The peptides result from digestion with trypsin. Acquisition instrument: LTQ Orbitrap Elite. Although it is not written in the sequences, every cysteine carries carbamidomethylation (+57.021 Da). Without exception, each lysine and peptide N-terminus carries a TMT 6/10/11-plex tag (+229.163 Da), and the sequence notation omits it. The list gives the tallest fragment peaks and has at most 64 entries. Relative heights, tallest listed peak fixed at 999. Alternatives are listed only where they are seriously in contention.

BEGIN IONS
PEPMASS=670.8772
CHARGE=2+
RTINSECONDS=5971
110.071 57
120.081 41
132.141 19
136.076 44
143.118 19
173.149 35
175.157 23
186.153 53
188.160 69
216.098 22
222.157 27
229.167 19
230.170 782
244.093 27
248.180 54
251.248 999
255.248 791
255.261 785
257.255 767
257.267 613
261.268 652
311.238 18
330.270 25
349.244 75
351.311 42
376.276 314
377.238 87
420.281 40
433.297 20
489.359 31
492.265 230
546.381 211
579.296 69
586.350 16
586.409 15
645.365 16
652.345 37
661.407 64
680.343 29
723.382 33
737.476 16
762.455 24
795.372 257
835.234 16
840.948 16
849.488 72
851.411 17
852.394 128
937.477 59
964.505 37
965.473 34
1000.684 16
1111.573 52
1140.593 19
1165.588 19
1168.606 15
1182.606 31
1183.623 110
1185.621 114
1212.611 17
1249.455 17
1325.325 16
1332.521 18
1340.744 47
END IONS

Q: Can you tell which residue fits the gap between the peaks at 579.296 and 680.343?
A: Gap: 101.047 | Match: threonine (T) | Residue mass: 101.048

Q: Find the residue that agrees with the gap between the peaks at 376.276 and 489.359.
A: The step is 113.083; leucine or isoleucine (L/I) has residue mass 113.084 and matches it.

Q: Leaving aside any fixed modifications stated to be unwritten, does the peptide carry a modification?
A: No, none.

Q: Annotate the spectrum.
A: 230.170 [whole tag] | 376.276 [y1] | 795.372 [b5] | 492.265 [b2] | 546.381 [y3] | 852.394 [b6] | 377.238 [b1] | 349.244 [a1] | 849.488 [y6] | 579.296 [b3] | 661.407 [y4] | 937.477 [a7] | 1340.744 [parent] | 120.081 [imm(F)] | 964.505 [y7] | 652.345 [a4] | 965.473 [b7] | 489.359 [y2] | 680.343 [b4] | 762.455 [y5]

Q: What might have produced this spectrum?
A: FDSTDGIK (prob. 99%)

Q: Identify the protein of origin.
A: Vitellinogen open beta-sheet domain-containing protein (MGAL_10B011716, A0A8B6HL13), residues 2581 to 2588 (not unique: other genes encoding it, 2).

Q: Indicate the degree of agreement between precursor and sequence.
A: Calc. m/z 670.8767, error +0.7 ppm.